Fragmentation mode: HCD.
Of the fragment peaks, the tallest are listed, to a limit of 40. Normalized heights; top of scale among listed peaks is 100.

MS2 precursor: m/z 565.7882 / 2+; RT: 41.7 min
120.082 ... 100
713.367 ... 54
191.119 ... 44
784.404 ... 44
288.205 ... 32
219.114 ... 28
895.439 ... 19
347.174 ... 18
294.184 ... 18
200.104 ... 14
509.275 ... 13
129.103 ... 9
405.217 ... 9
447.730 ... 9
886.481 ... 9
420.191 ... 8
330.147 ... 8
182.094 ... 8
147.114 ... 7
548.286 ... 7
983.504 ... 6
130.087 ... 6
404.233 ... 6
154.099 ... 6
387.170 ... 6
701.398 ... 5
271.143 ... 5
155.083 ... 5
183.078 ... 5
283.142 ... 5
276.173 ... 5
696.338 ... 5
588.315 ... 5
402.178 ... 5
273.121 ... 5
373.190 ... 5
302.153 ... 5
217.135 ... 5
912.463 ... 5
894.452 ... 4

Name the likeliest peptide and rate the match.
* FAQAFGSQFK: very strong

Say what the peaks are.
imm. F at 120.082, y1-H2O+ at 129.103, y1-NH3+ at 130.087, y1+ at 147.114, a2+ at 191.119, internal-AQ at 200.104, b2+ at 219.114, internal-AQA at 271.143, internal-GSQ at 273.121, y2-H2O+ at 276.173, y2+ at 294.184, b3-NH3+ at 330.147, b3+ at 347.174, y3-H2O+ at 404.233, y3-NH3+ at 405.217, internal-FGSQ at 420.191, y8-H2O++ at 447.730, y4+ at 509.275, y5-H2O+ at 548.286, y6-NH3+ at 696.338, y6+ at 713.367, y7+ at 784.404, y8-H2O+ at 894.452, y8-NH3+ at 895.439, y8+ at 912.463, y9+ at 983.504

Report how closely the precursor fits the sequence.
That is an error of +5.5 ppm, since the calculated m/z is 565.7851.

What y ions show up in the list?
y1, y2, y4, y6, y7, y8 and y9.